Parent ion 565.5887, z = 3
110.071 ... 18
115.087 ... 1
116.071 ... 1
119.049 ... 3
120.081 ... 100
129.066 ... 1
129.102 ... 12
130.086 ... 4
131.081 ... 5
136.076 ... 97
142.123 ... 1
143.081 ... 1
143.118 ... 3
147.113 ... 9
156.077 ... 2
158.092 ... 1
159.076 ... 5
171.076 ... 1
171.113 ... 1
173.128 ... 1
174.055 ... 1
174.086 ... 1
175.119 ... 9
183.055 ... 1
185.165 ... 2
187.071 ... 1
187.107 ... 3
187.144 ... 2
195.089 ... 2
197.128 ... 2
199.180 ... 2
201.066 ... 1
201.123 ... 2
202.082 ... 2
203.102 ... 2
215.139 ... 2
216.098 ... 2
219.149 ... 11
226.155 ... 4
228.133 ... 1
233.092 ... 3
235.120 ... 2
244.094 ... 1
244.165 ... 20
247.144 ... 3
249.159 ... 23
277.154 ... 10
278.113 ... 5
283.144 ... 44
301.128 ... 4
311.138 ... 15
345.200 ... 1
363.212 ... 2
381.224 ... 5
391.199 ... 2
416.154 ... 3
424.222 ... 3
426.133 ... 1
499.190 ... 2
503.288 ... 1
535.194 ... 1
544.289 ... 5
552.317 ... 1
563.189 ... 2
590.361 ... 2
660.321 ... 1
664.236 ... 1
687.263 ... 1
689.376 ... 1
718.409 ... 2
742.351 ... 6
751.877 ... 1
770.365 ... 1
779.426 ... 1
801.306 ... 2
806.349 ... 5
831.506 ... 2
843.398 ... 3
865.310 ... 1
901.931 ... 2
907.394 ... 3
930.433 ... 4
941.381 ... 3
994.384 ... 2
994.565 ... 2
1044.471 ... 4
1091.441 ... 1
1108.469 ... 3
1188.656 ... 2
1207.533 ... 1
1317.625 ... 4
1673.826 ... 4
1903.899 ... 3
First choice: FYLYNSTM[Oxidation]DYHPK 99%
Elemental formula: C79H107N17O23S
Precursor error: -0.2 ppm
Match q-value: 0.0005
Order not shown by the fragments: F1-Y2, N5-S6, M8-D9
Peak identities: 120.081 = Imm-F, 136.076 = Imm-Y, 283.144 = a2, 249.159 = internal YL-CO, 244.165 = y2, 110.071 = Imm-H, 311.138 = b2, 129.102 = y1-H2O, 277.154 = internal YL, 147.113 = y1, 742.351 = y6-CH4SO, 544.289 = y4, 806.349 = y6, 278.113 = internal YN, 381.224 = y3, 130.086 = y1-NH3, 301.128 = internal YH, 226.155 = y2-H2O, 930.433 = y8-CH4SO, 1044.471 = y9-CH4SO, 1108.469 = y9, 416.154 = internal DYH, 424.222 = b3, 843.398 = y7-CH4SO, 907.394 = y7, 235.120 = internal HP, 563.189 = internal M[Oxidation]DYH, 202.082 = internal NS, 363.212 = y3-H2O, 391.199 = internal LYN, 174.086 = internal NS-CO, 1207.533 = y10-CH4SO, 426.133 = internal M[Oxidation]DY, 1091.441 = y9-NH3

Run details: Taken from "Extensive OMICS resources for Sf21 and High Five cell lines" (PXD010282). The study covers Spodoptera frugiperda and Trichoplusia ni. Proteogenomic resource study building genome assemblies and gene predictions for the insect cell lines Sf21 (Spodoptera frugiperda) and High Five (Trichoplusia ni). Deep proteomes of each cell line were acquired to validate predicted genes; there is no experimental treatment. The sample: strain: Sf21; material: cells; extract: tryptic peptides, high pH reversed-phase prefractionated; method: MaxQuant Andromeda peak list, HCD FTMS. Digestion: trypsin. Fragment peaks have been charge-reduced to 1+ wherever their charge could be determined.